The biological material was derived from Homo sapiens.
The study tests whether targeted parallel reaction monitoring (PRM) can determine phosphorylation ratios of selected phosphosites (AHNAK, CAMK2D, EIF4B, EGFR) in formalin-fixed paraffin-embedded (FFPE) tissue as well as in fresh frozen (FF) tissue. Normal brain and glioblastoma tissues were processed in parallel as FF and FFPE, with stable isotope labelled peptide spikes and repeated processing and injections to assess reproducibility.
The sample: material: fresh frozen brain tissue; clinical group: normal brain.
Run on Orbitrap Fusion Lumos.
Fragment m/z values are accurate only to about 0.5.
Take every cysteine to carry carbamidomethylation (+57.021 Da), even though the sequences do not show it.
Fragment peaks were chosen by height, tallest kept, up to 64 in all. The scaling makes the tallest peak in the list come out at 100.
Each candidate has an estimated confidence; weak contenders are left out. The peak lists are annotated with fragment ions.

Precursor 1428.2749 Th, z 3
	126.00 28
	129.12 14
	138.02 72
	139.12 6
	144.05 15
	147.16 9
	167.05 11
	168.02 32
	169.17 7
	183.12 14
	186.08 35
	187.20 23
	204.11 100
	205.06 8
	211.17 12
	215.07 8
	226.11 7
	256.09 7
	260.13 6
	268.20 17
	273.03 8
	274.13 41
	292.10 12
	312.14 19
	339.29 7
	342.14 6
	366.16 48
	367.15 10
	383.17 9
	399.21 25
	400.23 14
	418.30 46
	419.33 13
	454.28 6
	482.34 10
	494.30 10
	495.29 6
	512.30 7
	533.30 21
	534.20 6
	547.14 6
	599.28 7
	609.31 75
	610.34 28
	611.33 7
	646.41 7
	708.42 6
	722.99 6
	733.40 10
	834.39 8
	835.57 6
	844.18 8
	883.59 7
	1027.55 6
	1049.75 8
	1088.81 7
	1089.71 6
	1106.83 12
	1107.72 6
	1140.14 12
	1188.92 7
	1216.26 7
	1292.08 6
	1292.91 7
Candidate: unidentified
Observed mass: 4281.803 Da